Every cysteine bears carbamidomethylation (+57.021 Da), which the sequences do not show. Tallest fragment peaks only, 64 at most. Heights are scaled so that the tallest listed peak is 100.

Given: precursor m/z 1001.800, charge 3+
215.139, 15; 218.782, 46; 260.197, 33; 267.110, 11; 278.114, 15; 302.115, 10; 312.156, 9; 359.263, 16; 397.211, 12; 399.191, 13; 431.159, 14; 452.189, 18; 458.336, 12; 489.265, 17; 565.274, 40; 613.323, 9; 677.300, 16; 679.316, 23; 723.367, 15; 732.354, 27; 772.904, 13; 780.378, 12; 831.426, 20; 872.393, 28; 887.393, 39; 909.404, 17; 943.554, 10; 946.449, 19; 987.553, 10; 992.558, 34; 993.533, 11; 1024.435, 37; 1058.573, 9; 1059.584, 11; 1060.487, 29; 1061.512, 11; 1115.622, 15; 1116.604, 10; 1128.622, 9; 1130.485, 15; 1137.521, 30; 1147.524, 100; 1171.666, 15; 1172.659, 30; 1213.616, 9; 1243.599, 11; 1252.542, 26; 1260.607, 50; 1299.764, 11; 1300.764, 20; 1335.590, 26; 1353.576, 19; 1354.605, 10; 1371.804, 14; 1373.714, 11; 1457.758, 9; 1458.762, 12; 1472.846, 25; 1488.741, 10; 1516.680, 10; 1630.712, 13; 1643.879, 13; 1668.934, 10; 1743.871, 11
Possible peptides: {"HENAINTEDLDTYNLISNDVNENDIK": "99%"}
Mods: none; Molecular formula: C125H195N35O51; Calculated mass: 3002.3741 Da; Explained intensity: 55%; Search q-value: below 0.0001; Protein match: LD29322p (Dmel\CG8507, Q9VH64); Residues: 215-240; Taxon: Drosophila melanogaster; Precursor neutral mass: 3002.378 Da
Fragment assignments:
215.139, 15 (unknown); 218.782, 46 (unknown); 260.197, 33 (y2); 267.110, 11 (b2); 278.114, 15 (internal-YN); 302.115, 10 (unknown); 312.156, 9 (unknown); 359.263, 16 (unknown); 397.211, 12 (unknown); 399.191, 13 (unknown); 431.159, 14 (unknown); 452.189, 18 (b4); 458.336, 12 (unknown); 489.265, 17 (y4); 565.274, 40 (b5); 613.323, 9 (unknown); 677.300, 16 (b12++); 679.316, 23 (b6); 723.367, 15 (unknown); 732.354, 27 (y6); 772.904, 13 (unknown); 780.378, 12 (b7); 831.426, 20 (y7); 872.393, 28 (b15++); 887.393, 39 (unknown); 909.404, 17 (b8); 943.554, 10 (unknown); 946.449, 19 (y8); 987.553, 10 (unknown); 992.558, 34 (unknown); 993.533, 11 (unknown); 1024.435, 37 (b9); 1058.573, 9 (unknown); 1059.584, 11 (unknown); 1060.487, 29 (y9); 1061.512, 11 (unknown); 1115.622, 15 (unknown); 1116.604, 10 (unknown); 1128.622, 9 (unknown); 1130.485, 15 (y10-NH3); 1137.521, 30 (b10); 1147.524, 100 (y10); 1171.666, 15 (unknown); 1172.659, 30 (unknown); 1213.616, 9 (unknown); 1243.599, 11 (y11-NH3); 1252.542, 26 (b11); 1260.607, 50 (y11); 1299.764, 11 (unknown); 1300.764, 20 (unknown); 1335.590, 26 (b12-H2O); 1353.576, 19 (b12); 1354.605, 10 (unknown); 1371.804, 14 (unknown); 1373.714, 11 (y12); 1457.758, 9 (unknown); 1458.762, 12 (unknown); 1472.846, 25 (unknown); 1488.741, 10 (unknown); 1516.680, 10 (b13); 1630.712, 13 (b14); 1643.879, 13 (unknown); 1668.934, 10 (unknown); 1743.871, 11 (unknown)

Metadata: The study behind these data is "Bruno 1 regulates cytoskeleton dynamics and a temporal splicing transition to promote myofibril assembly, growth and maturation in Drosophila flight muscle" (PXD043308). Sample from Drosophila melanogaster. The sample: material: flight muscle. Peptides were generated by digestion with trypsin. Precursors were fragmented using HCD; instrument: Q Exactive HF.